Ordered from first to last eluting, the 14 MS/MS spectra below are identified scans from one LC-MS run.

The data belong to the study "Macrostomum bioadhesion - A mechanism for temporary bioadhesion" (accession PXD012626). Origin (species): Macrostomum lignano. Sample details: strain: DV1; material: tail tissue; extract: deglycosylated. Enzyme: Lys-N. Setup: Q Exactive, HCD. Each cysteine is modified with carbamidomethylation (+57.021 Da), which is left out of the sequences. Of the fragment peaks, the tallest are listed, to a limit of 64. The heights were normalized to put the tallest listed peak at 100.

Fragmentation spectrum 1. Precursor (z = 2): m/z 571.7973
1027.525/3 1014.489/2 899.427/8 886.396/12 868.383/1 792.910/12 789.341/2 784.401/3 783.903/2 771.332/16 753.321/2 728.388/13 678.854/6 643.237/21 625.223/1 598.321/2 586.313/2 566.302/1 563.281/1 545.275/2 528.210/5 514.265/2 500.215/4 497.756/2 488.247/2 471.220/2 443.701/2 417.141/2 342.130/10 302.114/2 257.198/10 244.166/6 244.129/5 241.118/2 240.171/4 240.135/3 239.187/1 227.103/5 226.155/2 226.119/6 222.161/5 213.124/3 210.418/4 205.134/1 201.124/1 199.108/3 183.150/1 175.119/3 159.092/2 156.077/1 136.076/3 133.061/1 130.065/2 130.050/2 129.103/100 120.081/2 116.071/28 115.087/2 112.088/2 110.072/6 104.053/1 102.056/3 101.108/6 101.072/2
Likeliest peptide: KKPEDWDKP
Estimated probability: 0.99
Ion assignments: 101.108 a1 | 102.056 immonium E | 116.071 y1 | 159.092 immonium W | 226.155 y2-H2O | 239.187 b2-H2O | 240.171 b2-NH3 | 244.166 y2 | 257.198 b2 | 342.130 internal-PED | 417.141 internal-DWD | 443.701 y7++ | 514.265 b8++ | 528.210 internal-PEDW | 545.275 y4 | 563.281 p-NH3++ | 598.321 b5 | 643.237 internal-PEDWD | 771.332 y6-H2O | 784.401 b6 | 789.341 y6 | 868.383 y7-H2O | 886.396 y7 | 899.427 b7 | 1014.489 y8 | 1027.525 b8

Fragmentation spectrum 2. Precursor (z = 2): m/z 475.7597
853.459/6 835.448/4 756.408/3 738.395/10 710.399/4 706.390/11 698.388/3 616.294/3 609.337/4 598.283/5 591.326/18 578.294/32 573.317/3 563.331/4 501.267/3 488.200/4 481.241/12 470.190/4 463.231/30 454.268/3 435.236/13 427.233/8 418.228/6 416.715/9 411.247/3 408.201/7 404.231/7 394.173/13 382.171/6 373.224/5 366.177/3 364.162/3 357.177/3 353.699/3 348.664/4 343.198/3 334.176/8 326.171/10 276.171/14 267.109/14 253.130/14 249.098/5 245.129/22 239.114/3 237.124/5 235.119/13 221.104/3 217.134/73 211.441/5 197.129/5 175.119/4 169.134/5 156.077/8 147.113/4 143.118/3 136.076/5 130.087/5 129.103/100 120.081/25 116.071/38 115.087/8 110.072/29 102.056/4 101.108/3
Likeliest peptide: PFKPVEHP
Estimated probability: 0.99
Ion assignments: 101.108 immonium K | 102.056 immonium E | 110.072 immonium H | 116.071 y1 | 120.081 immonium F | 169.134 internal-PV-CO | 197.129 internal-PV | 217.134 a2 | 235.119 y2-H2O | 239.114 internal-EH-CO | 245.129 b2 | 249.098 internal-EH-H2O | 253.130 y2 | 267.109 internal-EH | 276.171 b5-H2O++ | 326.171 internal-PVE | 353.699 y6++ | 364.162 y3-H2O | 366.177 internal-VEH | 373.224 b3 | 382.171 y3 | 418.228 b7++ | 427.233 y7++ | 454.268 internal-KPVE | 463.231 y4-H2O | 481.241 y4 | 578.294 y5 | 698.388 b6 | 706.390 y6 | 835.448 b7 | 853.459 y7

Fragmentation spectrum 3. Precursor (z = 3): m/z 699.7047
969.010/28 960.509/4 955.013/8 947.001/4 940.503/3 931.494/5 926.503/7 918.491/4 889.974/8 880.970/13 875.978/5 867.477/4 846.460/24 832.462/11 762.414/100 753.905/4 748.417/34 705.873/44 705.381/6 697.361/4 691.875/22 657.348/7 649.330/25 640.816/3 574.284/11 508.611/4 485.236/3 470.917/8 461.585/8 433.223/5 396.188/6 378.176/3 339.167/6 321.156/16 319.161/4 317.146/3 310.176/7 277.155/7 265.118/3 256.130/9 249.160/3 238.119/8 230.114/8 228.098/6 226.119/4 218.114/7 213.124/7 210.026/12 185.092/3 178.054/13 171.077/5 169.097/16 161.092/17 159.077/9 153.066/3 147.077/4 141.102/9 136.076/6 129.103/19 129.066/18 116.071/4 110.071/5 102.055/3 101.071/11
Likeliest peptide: KAWRDGRGAGQNIIPASTGAA
Estimated probability: 0.90
Ion assignments: 101.071 immonium Q | 129.066 internal-GA | 141.102 internal-PA-CO | 159.077 internal-AS | 161.092 y2 | 169.097 internal-PA | 218.114 y3 | 230.114 internal-TGA | 238.119 internal-PAS-H2O | 256.130 internal-PAS | 317.146 internal-ASTG | 319.161 y4 | 485.236 internal-PASTGA | 574.284 y7 | 640.816 b12-NH3++ | 649.330 b12++ | 657.348 b5 | 697.361 b13-NH3++ | 705.873 b13++ | 753.905 b14-NH3++ | 762.414 b14++ | 846.460 b16++ | 880.970 b17-H2O++ | 889.974 b17++ | 931.494 b18-H2O++ | 940.503 b18++ | 969.010 b19++

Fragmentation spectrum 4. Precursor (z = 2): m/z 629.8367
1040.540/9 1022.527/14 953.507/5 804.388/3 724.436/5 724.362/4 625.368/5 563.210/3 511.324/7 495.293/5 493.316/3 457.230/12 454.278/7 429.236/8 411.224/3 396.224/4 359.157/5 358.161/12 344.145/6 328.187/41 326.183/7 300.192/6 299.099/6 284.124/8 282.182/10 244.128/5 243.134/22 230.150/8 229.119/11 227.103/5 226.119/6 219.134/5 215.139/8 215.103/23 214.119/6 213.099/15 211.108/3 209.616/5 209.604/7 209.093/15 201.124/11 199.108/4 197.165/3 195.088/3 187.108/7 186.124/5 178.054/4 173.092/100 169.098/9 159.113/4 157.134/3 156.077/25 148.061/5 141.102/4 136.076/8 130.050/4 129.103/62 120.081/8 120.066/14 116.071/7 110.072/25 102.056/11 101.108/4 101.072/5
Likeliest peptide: KTPAINVNDSVT
Estimated probability: 0.99
Ion assignments: 101.108 a1 | 102.056 y1-H2O | 120.066 y1 | 201.124 y2-H2O | 219.134 y2 | 230.150 b2 | 493.316 b5-H2O | 511.324 b5 | 625.368 b6 | 724.436 b7 | 953.507 b9 | 1022.527 b10-H2O | 1040.540 b10

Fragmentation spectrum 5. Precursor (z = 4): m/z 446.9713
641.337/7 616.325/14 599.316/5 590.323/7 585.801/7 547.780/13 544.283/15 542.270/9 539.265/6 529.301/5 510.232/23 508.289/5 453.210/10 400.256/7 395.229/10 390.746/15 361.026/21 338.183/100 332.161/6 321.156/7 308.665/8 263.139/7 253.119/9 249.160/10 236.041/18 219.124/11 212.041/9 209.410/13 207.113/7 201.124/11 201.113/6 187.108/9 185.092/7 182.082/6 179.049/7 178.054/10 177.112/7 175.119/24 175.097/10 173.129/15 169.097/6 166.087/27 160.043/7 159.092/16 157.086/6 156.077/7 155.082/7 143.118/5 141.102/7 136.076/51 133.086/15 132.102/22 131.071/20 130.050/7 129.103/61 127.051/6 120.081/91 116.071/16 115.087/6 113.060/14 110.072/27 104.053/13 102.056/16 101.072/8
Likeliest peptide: KSLAEMVRGDTSGDYR
Estimated probability: 0.90
Ion assignments: 102.056 immonium E | 104.053 immonium M | 136.076 immonium Y | 175.119 y1 | 321.156 y2-NH3 | 338.183 y2 | 400.256 b4 | 453.210 y3 | 510.232 y4 | 529.301 b5 | 544.283 b10++ | 585.801 b11-H2O++

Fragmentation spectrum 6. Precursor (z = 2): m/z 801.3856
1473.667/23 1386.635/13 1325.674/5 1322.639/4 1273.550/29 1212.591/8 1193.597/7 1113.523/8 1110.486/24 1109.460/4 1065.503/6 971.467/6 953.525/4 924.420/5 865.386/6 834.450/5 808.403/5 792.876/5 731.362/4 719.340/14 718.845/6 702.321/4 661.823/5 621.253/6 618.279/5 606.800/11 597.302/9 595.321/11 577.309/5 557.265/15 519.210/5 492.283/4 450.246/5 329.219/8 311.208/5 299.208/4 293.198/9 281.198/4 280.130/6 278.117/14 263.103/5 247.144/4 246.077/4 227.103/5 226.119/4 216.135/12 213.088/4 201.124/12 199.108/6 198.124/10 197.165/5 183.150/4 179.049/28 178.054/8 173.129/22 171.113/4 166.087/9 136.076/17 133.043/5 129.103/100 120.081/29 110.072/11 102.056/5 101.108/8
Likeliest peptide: KSIYGERFPDENF
Estimated probability: 0.99
Ion assignments: 101.108 a1 | 102.056 immonium E | 120.081 immonium F | 136.076 immonium Y | 166.087 y1 | 173.129 internal-SI-CO | 198.124 b2-H2O | 199.108 b2-NH3 | 201.124 internal-SI | 213.088 internal-PD | 216.135 b2 | 263.103 y2-NH3 | 280.130 y2 | 311.208 b3-H2O | 329.219 b3 | 492.283 b4 | 597.302 b10++ | 621.253 y5 | 661.823 b11++ | 718.845 b12++ | 792.876 p-NH3++ | 834.450 b7 | 924.420 y7 | 1110.486 y9 | 1193.597 b10 | 1273.550 y10 | 1322.639 b11 | 1386.635 y11 | 1473.667 y12

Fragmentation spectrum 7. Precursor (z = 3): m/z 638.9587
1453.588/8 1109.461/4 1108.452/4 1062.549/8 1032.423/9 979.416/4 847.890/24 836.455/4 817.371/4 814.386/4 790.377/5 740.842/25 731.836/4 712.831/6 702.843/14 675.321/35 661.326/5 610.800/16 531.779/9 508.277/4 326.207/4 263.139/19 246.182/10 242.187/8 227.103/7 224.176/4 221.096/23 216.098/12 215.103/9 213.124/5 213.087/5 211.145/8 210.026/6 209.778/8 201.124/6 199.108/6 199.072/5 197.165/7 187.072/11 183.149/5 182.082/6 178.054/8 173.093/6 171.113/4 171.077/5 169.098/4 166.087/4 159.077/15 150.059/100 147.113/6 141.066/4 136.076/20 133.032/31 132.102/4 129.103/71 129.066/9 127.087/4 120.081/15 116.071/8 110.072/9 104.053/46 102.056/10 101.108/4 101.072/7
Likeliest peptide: KLSEQAERYDEMVDAM
Estimated probability: 0.90
Ion assignments: 101.072 immonium Q | 101.108 a1 | 102.056 immonium E | 104.053 immonium M | 136.076 immonium Y | 150.059 y1 | 159.077 internal-DA-CO | 187.072 internal-DA | 201.124 internal-LS | 215.103 internal-VD | 221.096 y2 | 224.176 b2-H2O | 242.187 b2 | 610.800 b10++ | 675.321 b11++ | 731.836 b12-H2O++ | 740.842 b12++ | 790.377 b13++ | 847.890 b14++

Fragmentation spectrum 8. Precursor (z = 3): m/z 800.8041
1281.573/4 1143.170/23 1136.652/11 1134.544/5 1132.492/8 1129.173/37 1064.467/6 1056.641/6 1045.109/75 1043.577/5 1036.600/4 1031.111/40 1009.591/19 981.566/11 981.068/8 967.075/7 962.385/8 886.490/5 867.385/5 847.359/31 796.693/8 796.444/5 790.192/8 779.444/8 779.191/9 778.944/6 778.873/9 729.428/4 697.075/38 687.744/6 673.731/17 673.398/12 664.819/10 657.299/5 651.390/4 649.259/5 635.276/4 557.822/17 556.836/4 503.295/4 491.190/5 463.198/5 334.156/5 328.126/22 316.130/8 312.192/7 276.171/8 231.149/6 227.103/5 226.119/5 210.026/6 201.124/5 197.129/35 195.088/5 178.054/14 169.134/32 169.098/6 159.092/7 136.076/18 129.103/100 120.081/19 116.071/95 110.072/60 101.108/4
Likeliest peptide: KCGSVVVRLIPAPRGTGIVGAPVP
Estimated probability: 0.90
Ion assignments: 101.108 a1 | 116.071 y1 | 197.129 y2-H2O | 226.119 internal-GAP | 312.192 y3 | 503.295 y11-H2O++ | 556.836 b10++ | 886.490 b8 | 981.566 b9-H2O | 1009.591 b20++ | 1036.600 b21-NH3++ | 1045.109 b21++ | 1056.641 y22++ | 1136.652 y23++ | 1143.170 b23++

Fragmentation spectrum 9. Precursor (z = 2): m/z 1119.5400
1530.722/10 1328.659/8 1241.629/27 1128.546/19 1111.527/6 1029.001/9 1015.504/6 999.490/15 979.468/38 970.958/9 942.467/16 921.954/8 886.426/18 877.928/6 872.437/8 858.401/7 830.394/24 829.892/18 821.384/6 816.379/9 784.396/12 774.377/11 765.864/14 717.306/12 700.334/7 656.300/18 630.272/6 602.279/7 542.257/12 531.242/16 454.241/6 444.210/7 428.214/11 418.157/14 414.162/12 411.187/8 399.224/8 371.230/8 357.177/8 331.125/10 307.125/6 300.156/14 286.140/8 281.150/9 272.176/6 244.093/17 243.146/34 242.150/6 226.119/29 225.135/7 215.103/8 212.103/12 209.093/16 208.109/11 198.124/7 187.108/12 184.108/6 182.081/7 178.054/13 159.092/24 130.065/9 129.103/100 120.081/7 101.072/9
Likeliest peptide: KNPNSDKSAWLSSDQLADVY
Estimated probability: 0.99
Ion assignments: 101.072 immonium Q | 159.092 immonium W | 182.081 y1 | 184.108 internal-NP-CO | 187.108 internal-DV-CO | 212.103 internal-NP | 215.103 internal-DV | 225.135 b2-H2O | 226.119 b2-NH3 | 242.150 internal-QL | 243.146 b2 | 244.093 internal-DQ | 281.150 y2 | 286.140 internal-ADV | 300.156 internal-LAD | 331.125 internal-SDQ | 357.177 internal-DQL | 399.224 internal-LADV | 414.162 internal-PNSD | 418.157 internal-SSDQ | 428.214 internal-DQLA | 444.210 internal-SDQL | 454.241 b4 | 542.257 internal-PNSDK | 656.300 b6 | 765.864 b14++ | 784.396 b7 | 821.384 b15-NH3++ | 829.892 b15++ | 830.394 b15++ isotope | 877.928 b16-NH3++ | 921.954 b17++ | 942.467 b9 | 970.958 b18-NH3++ | 979.468 b18++ | 1029.001 b19++ | 1111.527 b10-NH3 | 1128.546 b10 | 1241.629 b11 | 1328.659 b12 | 1530.722 b14

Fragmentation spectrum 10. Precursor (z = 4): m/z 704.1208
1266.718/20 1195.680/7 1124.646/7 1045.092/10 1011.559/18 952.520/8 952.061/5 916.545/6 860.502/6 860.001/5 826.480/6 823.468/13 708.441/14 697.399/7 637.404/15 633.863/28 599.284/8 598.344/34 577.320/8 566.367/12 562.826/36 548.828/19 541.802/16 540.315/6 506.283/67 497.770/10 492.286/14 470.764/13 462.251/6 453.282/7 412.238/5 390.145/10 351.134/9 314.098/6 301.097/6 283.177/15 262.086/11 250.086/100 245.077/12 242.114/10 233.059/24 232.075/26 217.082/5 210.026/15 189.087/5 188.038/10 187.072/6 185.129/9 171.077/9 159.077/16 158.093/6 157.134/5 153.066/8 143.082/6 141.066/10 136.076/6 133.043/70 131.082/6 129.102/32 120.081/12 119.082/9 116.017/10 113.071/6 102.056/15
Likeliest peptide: KELRDIANAIAAPGKGILAADESTGTCA
Estimated probability: 0.90
Ion assignments: 102.056 immonium E | 131.082 internal-TG-CO | 133.043 immonium C(cam) | 141.066 internal-TG-H2O | 143.082 internal-AA | 157.134 internal-IA-CO | 159.077 internal-TG | 171.077 internal-ST-H2O | 185.129 internal-IA | 187.072 internal-AD | 189.087 internal-ST | 217.082 internal-ES | 232.075 y2-H2O | 245.077 internal-DE | 250.086 y2 | 262.086 internal-TC | 283.177 internal-PGK | 351.134 y3 | 390.145 y4-H2O | 453.282 internal-PGKGI | 462.251 b8-NH3++ | 470.764 b8++ | 497.770 b9-NH3++ | 506.283 b9++ | 562.826 b10++ | 566.367 internal-PGKGIL | 598.344 b11++ | 633.863 b12++ | 826.480 b7 | 860.001 b17++ | 860.502 b17++ isotope | 916.545 b18++ | 952.061 b19++ | 1011.559 b9 | 1045.092 b21++ | 1124.646 b10 | 1195.680 b11 | 1266.718 b12

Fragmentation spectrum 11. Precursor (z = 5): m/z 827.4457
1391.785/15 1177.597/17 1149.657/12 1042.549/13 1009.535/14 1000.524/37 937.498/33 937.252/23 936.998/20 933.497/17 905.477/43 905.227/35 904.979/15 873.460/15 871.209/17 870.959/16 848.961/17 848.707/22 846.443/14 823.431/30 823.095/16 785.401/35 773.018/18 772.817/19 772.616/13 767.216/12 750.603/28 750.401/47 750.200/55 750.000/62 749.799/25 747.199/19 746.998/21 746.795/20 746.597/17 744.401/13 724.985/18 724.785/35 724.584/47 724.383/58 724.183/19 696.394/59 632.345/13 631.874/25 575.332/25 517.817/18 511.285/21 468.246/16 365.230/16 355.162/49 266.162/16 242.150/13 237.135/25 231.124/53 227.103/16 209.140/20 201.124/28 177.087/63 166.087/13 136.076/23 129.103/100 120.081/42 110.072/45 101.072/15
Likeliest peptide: KHVPRAVFVDLEPTVVDEVRTGTYRQLFHPEQLVTG
Estimated probability: 0.90
Ion assignments: 101.072 immonium Q | 110.072 immonium H | 120.081 immonium F | 136.076 immonium Y | 177.087 y2 | 266.162 b2 | 355.162 internal-PEQ | 365.230 b3 | 468.246 internal-PEQL | 517.817 b9++ | 575.332 b10++ | 631.874 b11++ | 696.394 b12++ | 873.460 y15++ | 1042.549 y18-H2O++ | 1149.657 b10 | 1391.785 b12

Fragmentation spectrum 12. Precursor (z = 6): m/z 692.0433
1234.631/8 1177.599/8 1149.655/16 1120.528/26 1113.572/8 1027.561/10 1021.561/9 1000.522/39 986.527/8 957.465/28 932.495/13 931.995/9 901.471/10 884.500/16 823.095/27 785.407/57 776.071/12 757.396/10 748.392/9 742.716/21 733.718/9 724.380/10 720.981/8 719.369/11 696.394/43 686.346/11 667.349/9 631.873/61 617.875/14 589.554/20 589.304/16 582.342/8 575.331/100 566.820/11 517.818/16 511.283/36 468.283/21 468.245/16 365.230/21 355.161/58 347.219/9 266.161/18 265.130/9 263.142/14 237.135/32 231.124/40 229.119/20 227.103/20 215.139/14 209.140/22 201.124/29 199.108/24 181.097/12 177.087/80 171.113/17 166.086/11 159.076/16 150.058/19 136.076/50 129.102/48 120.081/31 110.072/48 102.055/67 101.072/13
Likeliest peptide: KHVPRAVFVDLEPTVVDEVRTGTYRQLFHPEQLITG
Estimated probability: 0.90
Ion assignments: 101.072 immonium Q | 102.055 immonium E | 110.072 immonium H | 120.081 immonium F | 136.076 immonium Y | 159.076 y2-H2O | 177.087 y2 | 266.161 b2 | 347.219 b3-H2O | 355.161 internal-PEQ | 365.230 b3 | 468.245 internal-PEQL | 468.283 b8++ | 517.818 b9++ | 566.820 b10-NH3++ | 575.331 b10++ | 631.873 b11++ | 696.394 b12++ | 1000.522 y17-NH3++ | 1149.655 b10

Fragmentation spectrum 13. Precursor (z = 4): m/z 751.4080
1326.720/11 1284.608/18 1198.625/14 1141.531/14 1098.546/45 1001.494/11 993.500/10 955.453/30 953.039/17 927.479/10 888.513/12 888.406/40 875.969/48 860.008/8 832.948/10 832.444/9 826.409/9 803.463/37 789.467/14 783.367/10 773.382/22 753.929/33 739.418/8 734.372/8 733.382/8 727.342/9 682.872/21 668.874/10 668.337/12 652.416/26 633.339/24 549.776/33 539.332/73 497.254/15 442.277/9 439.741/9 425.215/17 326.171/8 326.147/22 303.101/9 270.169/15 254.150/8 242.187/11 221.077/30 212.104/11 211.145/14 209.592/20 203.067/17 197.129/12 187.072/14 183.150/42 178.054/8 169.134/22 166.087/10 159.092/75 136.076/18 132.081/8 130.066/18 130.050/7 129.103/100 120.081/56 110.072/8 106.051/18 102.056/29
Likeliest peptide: KIPVGPETLGRIMNVIGEPIDERGPIDS
Estimated probability: 0.90
Ion assignments: 102.056 immonium E | 106.051 y1 | 203.067 y2-H2O | 211.145 b4-NH3++ | 221.077 y2 | 242.187 b2 | 254.150 internal-PVG | 326.171 internal-PID | 549.776 y10++ | 668.337 internal-PIDERG | 753.929 b14++ | 773.382 y7 | 803.463 b15++ | 860.008 b16++ | 888.406 y8 | 888.513 b17++ | 953.039 b18++ | 1001.494 y9 | 1098.546 y10 | 1284.608 y12 | 1326.720 b25-NH3++
Probable second peptide in the scan: KNSSYFVEWIPNNVKTAVCDIPPRGL (4+, m/z 751.89): 442.277 y4 | 539.332 y5 | 652.416 y6 | 727.342 b6 | 826.409 b7 | 927.479 y8 | 955.453 b8 | 1141.531 b9 | 1198.625 y11

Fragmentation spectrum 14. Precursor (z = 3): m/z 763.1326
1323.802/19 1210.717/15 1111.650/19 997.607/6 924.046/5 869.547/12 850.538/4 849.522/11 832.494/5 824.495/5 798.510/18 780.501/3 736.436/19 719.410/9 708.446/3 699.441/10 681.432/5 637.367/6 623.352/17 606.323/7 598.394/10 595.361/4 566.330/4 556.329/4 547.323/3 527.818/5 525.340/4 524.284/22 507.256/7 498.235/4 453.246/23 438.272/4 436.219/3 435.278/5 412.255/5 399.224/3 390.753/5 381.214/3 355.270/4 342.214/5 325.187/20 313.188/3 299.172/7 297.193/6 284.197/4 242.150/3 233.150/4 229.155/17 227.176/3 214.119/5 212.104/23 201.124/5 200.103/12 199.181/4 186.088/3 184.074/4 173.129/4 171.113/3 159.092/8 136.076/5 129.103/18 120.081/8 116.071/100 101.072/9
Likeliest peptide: KLLSGVTVAQGGVLPNIQAVLLP
Estimated probability: 0.99
Ion assignments: 101.072 immonium Q | 116.071 y1 | 171.113 internal-VA | 173.129 internal-LS-CO | 186.088 internal-QG | 199.181 internal-LL-CO | 200.103 internal-AQ | 201.124 internal-LS | 212.104 internal-PN | 214.119 internal-GGV | 227.176 internal-LL | 229.155 y2 | 242.150 internal-IQ | 284.197 internal-AVL | 299.172 internal-VAQ | 313.188 internal-IQA | 325.187 internal-LPN | 355.270 b3 | 390.753 b8-H2O++ | 412.255 internal-IQAV | 435.278 b9++ | 438.272 internal-LPNI | 453.246 internal-PNIQ | 524.284 internal-PNIQA | 527.818 b11++ | 547.323 b12-H2O++ | 556.329 b12++ | 598.394 b6 | 623.352 internal-PNIQAV | 681.432 b7-H2O | 699.441 b7 | 780.501 b8-H2O | 798.510 b8 | 824.495 b17++ | 869.547 b9 | 924.046 b19++ | 997.607 b10 | 1111.650 b12 | 1210.717 b13 | 1323.802 b14